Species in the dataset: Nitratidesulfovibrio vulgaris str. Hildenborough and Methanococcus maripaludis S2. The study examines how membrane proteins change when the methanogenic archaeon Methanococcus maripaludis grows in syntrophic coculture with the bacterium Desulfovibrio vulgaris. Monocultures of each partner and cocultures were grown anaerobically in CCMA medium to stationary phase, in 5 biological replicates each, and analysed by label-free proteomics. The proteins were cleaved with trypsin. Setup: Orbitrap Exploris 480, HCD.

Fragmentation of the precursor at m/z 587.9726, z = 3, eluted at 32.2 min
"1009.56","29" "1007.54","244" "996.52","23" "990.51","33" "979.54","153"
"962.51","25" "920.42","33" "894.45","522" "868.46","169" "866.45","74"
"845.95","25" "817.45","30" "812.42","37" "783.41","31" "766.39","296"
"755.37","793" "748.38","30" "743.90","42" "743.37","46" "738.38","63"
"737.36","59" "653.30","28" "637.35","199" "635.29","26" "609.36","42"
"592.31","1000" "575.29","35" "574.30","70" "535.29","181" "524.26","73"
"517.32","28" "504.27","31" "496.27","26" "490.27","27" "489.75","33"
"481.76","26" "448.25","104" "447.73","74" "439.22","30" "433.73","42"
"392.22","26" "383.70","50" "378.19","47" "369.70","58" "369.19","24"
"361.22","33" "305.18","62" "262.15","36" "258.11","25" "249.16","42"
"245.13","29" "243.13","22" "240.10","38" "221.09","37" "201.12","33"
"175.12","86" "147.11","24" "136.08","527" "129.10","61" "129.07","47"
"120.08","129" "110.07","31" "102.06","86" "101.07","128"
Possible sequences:
  YRGFLEQLYGSSVSR - 99%
Formula: C79H120N22O24; Precursor error: +6.5 ppm; Bonds covered: 11 of 14; Organism: Nitratidesulfovibrio vulgaris; Neutral mass: 1760.896 Da; Stretches of unproven order: Y1-F4
Ion assignments: 101.07 [imm. Q] | 102.06 [imm. E] | 120.08 [imm. F] | 136.08 [imm. Y] | 175.12 [y1] | 221.09 [int. YG] | 240.10 [int. EQ-H2O] | 243.13 [int. LE] | 245.13 [y2-NH3] | 258.11 [int. EQ] | 262.15 [y2] | 361.22 [y3] | 369.19 [y7-H2O(2+)] | 378.19 [y7(2+)] | 383.70 [b6(2+)] | 439.22 [b7-NH3(2+)] | 447.73 [b7(2+)] | 448.25 [y4] | 489.75 [y9-H2O(2+)] | 496.27 [a4] | 504.27 [b8(2+)] | 524.26 [b4] | 535.29 [y5] | 574.30 [y6-H2O] | 592.31 [y6] | 609.36 [a5] | 637.35 [b5] | 737.36 [y7-H2O] | 748.38 [b6-H2O] | 755.37 [y7] | 766.39 [b6] | 866.45 [a7] | 868.46 [y8] | 894.45 [b7] | 979.54 [a8] | 990.51 [b8-NH3] | 996.52 [y9] | 1007.54 [b8]